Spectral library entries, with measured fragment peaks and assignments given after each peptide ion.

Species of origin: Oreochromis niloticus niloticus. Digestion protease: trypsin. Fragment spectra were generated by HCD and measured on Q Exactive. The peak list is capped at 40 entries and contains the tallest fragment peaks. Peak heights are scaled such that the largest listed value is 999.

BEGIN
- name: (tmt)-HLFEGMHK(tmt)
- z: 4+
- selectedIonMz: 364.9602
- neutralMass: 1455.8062
M/Z	rel. int.	assignment
104.0534	127	imm(M)
110.0718	999	imm(H)
116.0710	44
120.0812	577	imm(F)
136.0760	67
144.1022	114
156.0772	101
170.1211	322
175.1193	136
176.1600	112
184.0972	65
184.1186	140	b1++
226.6630	153
230.1705	609	intact tag
240.6605	143	b2++
249.1239	72	int(FE-CO)
257.1714	295	y2++
277.1183	60	int(FE)
298.1741	132
315.2596	46
334.1412	107	int(FEG)
339.2347	137	a1
343.2550	135
351.2030	71	y4++
367.2299	503	b1
376.2765	448	y1
385.2565	144
406.7181	83	y5-H2O++
407.2269	87	b5++
414.2918	81
415.7231	46	y5++
480.3142	170	b2
485.3302	61
489.2586	63	y6++
498.3421	49
502.3565	72
513.3355	162	y2
560.3261	85
595.3419	73
813.4459	52	b5
END
Posterior probability: 99%

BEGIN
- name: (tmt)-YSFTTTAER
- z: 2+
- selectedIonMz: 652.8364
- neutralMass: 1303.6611
M/Z	rel. int.	assignment
102.0553	77	imm(E)
110.0714	65
112.0871	132	imm(R-NH3)
115.0867	73
116.0707	119
120.0808	89	imm(F)
158.0923	185	y1-NH3
173.0921	75	int(TA)
173.1496	63
175.1189	999	y1
185.0921	59
186.1529	91
188.1595	150
201.0870	66	int(AE)
230.1699	990	intact tag
248.1805	123
269.1241	133
272.1917	83
287.1345	69	y2-NH3
358.1717	63	y3-NH3
365.2385	135	a1
375.2346	64
393.2332	190	b1
447.7312	70
480.2652	146	b2
560.3051	74
627.3329	129	b3
630.8228	101
643.8311	81	precursor-H2O++
728.3811	147	b4
811.4192	64	b5-H2O
825.4107	66	y7
829.4301	97	b5
912.4460	201	y8
930.4702	87	b6
1001.5068	58	b7
1075.4989	87
1130.5446	84	b8
1146.5203	64
1147.5350	327
END
Posterior probability: 99%

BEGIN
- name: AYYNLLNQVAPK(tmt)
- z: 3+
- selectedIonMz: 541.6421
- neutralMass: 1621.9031
M/Z	rel. int.	assignment
101.0716	144	imm(Q)
120.0813	57
132.0772	70
136.0760	734	imm(Y)
141.1024	37
143.1182	48
183.1135	33
200.1400	60	int(NL-CO)
204.0775	74
207.1133	351	a2
226.0827	54
228.1348	84	int(NL)
230.1706	323	intact tag
235.1079	114	b2
237.1682	280	y2++
243.1091	112	int(NQ)
248.1814	64
278.1142	152	int(YN)
317.2028	34
341.2196	48	int(NLL)
356.1941	34	int(LNQ)
375.2736	34
376.2766	614	y1
391.1981	85	int(YNL)
462.2369	34
472.3273	54
473.3299	999	y2
487.3092	41
503.2673	114
504.3361	122
512.2155	47	b4
544.3672	283	y3
580.2783	35
603.4073	33
604.3159	115
617.4213	32
625.3004	96	b5
643.4369	53	y4
674.4426	61
717.3994	76
END
Posterior probability: 99%